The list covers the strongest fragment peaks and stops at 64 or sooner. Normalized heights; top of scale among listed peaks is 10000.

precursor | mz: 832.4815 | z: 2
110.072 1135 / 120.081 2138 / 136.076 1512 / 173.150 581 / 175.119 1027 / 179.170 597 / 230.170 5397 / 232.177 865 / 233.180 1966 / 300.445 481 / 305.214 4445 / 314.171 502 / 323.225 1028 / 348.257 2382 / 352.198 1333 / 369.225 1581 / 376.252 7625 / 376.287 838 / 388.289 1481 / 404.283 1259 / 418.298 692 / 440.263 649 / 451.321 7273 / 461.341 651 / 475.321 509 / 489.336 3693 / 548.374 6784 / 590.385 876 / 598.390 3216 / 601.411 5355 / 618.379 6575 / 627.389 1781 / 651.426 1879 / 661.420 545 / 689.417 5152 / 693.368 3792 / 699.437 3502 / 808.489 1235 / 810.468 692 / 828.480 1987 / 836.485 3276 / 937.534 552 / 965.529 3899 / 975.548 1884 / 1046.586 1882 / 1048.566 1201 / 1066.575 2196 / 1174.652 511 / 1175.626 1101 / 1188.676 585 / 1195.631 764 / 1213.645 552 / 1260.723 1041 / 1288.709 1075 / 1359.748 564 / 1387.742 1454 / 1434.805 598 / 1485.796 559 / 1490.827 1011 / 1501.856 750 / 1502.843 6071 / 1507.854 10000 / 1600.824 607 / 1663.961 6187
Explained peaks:
m/z 451.321: y1
m/z 598.390: y2
m/z 699.437: y3
m/z 828.480: y4
m/z 975.548: y5
m/z 1046.586: y6
m/z 1175.626: y7
m/z 1288.709: y8
m/z 376.252: b1
m/z 489.336: b2
m/z 618.379: b3
m/z 689.417: b4
m/z 836.485: b5
m/z 965.529: b6
m/z 1066.575: b7
m/z 1213.645: b8
m/z 810.468: y4-H2O
m/z 1048.566: b7-H2O
m/z 1195.631: b8-H2O
m/z 348.257: a1
m/z 461.341: a2
m/z 590.385: a3
m/z 661.420: a4
m/z 808.489: a5
m/z 937.534: a6
m/z 1663.961: prec
m/z 314.171: internal LEA
m/z 120.081: imm F
m/z 305.214: intact tag
Sequence: [+304.2071]-ALEAFETFK[+304.2071]
Reliability: 0.99
Could also be: none in contention
Modifications: a TMTpro tag on the N-terminus and a TMTpro tag on K9; Elemental formula: C66[13C]14H124N12[15N]4O21; Calculated monoisotopic mass: 1662.9478 Da; Mass error: +0.4 ppm; Intensity explained: 54%; Protein match: Sorbitol dehydrogenase (SORD, Q00796); Protein's organism: Homo sapiens; Neutral mass: 1662.948 Da; Order taken from the database: none

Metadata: Sample: Homo sapiens. The proteins had been digested by trypsin. The experiment used Q Exactive HF-X as its mass spectrometer. These are deconvoluted peaks, so an ion of higher charge, the precursor included, can appear at its 1+ m/z.